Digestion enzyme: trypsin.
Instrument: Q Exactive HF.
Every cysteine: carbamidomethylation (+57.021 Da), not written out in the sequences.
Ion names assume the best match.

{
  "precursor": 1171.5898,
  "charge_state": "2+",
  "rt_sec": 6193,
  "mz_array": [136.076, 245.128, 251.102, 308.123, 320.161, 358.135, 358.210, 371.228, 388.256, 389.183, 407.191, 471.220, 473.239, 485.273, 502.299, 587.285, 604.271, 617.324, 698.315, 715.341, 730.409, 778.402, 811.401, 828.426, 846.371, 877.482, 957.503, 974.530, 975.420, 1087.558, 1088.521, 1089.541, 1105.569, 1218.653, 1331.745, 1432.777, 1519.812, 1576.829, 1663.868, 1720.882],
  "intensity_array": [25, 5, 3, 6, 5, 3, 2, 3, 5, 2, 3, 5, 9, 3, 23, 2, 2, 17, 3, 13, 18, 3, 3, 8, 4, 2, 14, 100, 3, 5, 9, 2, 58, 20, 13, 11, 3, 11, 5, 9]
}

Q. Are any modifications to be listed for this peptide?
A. No, none to report.

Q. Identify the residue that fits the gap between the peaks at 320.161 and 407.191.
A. The step is 87.030; serine (S) has residue mass 87.032 and matches it.

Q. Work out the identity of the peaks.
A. y(3) (388.256), y(4) (502.299), y(5) (617.324), y(6) (730.409), y(7) (877.482), y(8) (974.530), y(9) (1105.569), y(10) (1218.653), y(11) (1331.745), y(12) (1432.777), y(13) (1519.812), y(14) (1576.829), y(15) (1663.868), y(16) (1720.882), b(3) (320.161), b(4) (407.191), y(3)-NH3 (371.228), y(4)-NH3 (485.273), y(8)-NH3 (957.503), y(9)-H2O (1087.558), b(4)-H2O (389.183), b(6)-H2O (604.271), internal PF (245.128), internal YS (251.102), internal GYS (308.123), internal DNQ (358.135), internal PFL (358.210), internal LDNQ (471.220), internal PFLD (473.239), internal PFLDN (587.285), internal PFLDNQ (715.341), Imm-Y (136.076)

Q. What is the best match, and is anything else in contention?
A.
  VGYSSQGSGSTLIMPFLDNQLK: 99%